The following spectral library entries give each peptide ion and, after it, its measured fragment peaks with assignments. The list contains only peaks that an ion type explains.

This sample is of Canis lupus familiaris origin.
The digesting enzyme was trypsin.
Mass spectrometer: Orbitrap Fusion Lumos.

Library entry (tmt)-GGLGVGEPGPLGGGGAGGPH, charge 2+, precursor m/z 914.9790
BEGIN PEAKS
156.076 31 (y1)
230.170 31 (intact tag)
235.119 29 (y2-H2O)
253.129 31 (y2)
310.150 14 (y3)
316.220 11 (a2)
344.213 22 (b2)
365.217 16 (int(PGPL))
367.172 44 (y4)
438.209 15 (y5)
457.295 18 (b3)
514.316 20 (b4)
585.390 25 (a5)
609.274 11 (y8)
613.388 23 (b5)
666.296 30 (y9)
670.410 30 (b6)
771.457 39 (a7)
799.452 100 (b7)
876.433 24 (y11)
896.499 11 (b8)
953.522 16 (b9)
1030.508 44 (y13)
END PEAKS
Probability correct: 0.99

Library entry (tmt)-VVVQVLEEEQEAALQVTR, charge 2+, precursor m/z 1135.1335
BEGIN PEAKS
175.119 11 (y1)
230.170 69 (intact tag)
276.165 11 (y2)
301.244 46 (a1)
329.238 100 (b1)
400.313 15 (a2)
428.307 87 (b2)
527.376 47 (b3)
627.437 10 (a4)
655.434 75 (b4)
754.504 33 (b5)
758.456 13 (y7)
867.586 22 (b6)
1015.558 18 (y9)
1126.618 20 (parent-NH3^2+)
1144.590 31 (y10)
1273.636 27 (y11)
1402.696 20 (y12)
1515.764 52 (y13)
1614.829 34 (y14)
1725.853 11 (y15-NH3)
1742.886 29 (y15)
1841.965 30 (y16)
1941.031 25 (y17)
END PEAKS
Probability correct: 0.99

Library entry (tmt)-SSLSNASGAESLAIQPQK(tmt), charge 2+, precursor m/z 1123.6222
BEGIN PEAKS
230.170 46 (intact tag)
317.202 19 (b1)
376.276 40 (y1)
404.234 27 (b2)
601.387 100 (y3)
711.439 16 (y4-H2O)
712.421 27 (y4-NH3)
718.393 26 (b5)
789.432 21 (b6)
876.464 16 (b7)
1220.601 22 (b11)
1333.670 30 (b12)
END PEAKS
Probability correct: 0.99

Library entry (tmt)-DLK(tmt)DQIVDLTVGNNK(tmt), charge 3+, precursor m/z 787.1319
BEGIN PEAKS
230.170 37 (intact tag)
345.198 8 (b1)
376.275 13 (y1)
490.318 8 (y2)
604.362 11 (y3)
635.891 16 (b7^2+)
661.383 45 (y4)
684.891 5 (b8-NH3^2+)
749.950 18 (b9^2+)
760.453 22 (y5)
861.498 23 (y6)
930.566 75 (b4)
974.582 17 (y7)
1058.624 41 (b5)
1089.613 15 (y8)
1143.713 19 (a6)
1171.711 35 (b6)
1188.681 8 (y9)
1385.804 100 (b8)
1581.922 14 (b10-H2O)
1599.932 7 (b10)
END PEAKS
Probability correct: 0.99